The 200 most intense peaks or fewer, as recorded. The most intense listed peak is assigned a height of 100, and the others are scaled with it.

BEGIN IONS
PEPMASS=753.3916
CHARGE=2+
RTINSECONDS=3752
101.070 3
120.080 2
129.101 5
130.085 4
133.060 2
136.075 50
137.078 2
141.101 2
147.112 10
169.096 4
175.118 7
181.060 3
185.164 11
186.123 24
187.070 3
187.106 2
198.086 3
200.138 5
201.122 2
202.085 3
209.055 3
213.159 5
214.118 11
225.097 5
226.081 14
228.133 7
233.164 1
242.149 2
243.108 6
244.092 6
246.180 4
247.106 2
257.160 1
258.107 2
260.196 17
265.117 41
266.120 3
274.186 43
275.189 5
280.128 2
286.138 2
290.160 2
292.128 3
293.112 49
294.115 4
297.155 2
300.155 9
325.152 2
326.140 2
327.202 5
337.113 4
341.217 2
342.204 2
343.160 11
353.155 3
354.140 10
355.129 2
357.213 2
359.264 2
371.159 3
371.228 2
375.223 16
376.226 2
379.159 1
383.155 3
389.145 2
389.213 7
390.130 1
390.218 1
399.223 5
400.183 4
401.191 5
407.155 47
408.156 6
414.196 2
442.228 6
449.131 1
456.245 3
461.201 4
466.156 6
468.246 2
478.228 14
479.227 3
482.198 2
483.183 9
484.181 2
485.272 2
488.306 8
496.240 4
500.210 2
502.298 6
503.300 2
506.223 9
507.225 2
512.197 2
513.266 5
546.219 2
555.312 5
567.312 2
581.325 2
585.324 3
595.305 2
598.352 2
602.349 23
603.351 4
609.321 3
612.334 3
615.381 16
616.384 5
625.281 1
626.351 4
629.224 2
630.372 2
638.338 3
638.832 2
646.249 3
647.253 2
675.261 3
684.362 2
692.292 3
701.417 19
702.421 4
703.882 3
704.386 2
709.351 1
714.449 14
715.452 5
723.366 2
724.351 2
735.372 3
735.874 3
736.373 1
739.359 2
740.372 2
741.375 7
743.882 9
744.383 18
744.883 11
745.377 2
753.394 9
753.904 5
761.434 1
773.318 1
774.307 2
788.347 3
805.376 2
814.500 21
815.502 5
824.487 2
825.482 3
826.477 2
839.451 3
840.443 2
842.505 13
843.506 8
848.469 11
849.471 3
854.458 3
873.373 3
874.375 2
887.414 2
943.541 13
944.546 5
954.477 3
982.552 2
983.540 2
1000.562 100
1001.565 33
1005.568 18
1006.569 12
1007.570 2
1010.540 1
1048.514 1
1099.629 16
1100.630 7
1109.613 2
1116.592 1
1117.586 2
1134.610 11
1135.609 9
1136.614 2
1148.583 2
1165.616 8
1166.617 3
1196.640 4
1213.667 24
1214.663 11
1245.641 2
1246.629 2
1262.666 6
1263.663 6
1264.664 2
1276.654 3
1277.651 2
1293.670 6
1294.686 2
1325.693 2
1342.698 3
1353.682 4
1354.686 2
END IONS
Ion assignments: {"129.101": "y1-H2O", "130.085": "y1-NH3", "136.075": "Imm-Y", "137.078": "Imm-Y 13C", "147.112": "y1", "185.164": "internal-LV-CO", "186.123": "internal-NV-CO", "187.070": "internal-GE", "200.138": "internal-NI-CO", "213.159": "internal-LV", "214.118": "internal-NV", "226.081": "internal-EN-H2O", "228.133": "internal-NI", "244.092": "internal-EN", "260.196": "y2", "265.117": "a2", "266.120": "a2 13C", "286.138": "internal-VGE", "293.112": "b2", "294.115": "b2 13C", "300.155": "internal-GEL", "325.152": "internal-ENV-H2O", "327.202": "internal-LVN", "342.204": "y6-H2O^2", "343.160": "internal-ENV", "357.213": "y3-H2O", "375.223": "y3", "376.226": "y3 13C", "379.159": "a3", "389.145": "b3-H2O", "390.130": "b3-NH3", "399.223": "internal-VGEL", "400.183": "internal-ENVG", "407.155": "b3", "408.156": "b3 13C", "442.228": "internal-VNID", "456.245": "internal-ELVN", "478.228": "a4", "479.227": "a4 13C", "488.306": "y4", "506.223": "b4", "507.225": "b4 13C", "546.219": "b5-NH3", "585.324": "y5-NH3", "602.349": "y5", "603.351": "y5 13C", "675.261": "b6-NH3", "692.292": "b6", "701.417": "y6", "702.421": "y6 13C", "744.383": "precursor-H2O^2", "744.883": "precursor-H2O^2 13C", "753.394": "precursor^2", "788.347": "b7-NH3", "805.376": "b7", "814.500": "y7", "815.502": "y7 13C", "887.414": "b8-NH3", "943.541": "y8", "944.546": "y8 13C", "982.552": "y9-H2O", "983.540": "y9-NH3", "1000.562": "y9", "1001.565": "y9 13C", "1099.629": "y10", "1100.630": "y10 13C", "1196.640": "y11-NH3", "1213.667": "y11", "1214.663": "y11 13C", "1325.693": "y12-NH3"}
Match: YENVGELVNIDIK, probability 0.99
Mods: none
Molecular formula: C67H108N16O23
Explained intensity: 60%
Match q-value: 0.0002
Residues whose order the peaks leave open: Y1-E2
Probably co-isolated: QNQEYQVLLDVR, 2+, precursor 752.89. Ions: y1 175.118, b2 243.108, y2 274.186, y3 389.213, b4 500.210, y4 502.298, y5 615.381, y6 714.449, y7 842.505, y8 1005.568, y9 1134.610, y10 1262.666

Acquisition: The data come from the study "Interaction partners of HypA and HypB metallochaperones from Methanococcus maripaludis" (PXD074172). The sample was obtained from Methanococcus maripaludis. The sample: material: Strep-Tactin affinity-purified protein complexes. The peptides result from digestion with trypsin. These spectra were measured on Orbitrap Fusion Lumos.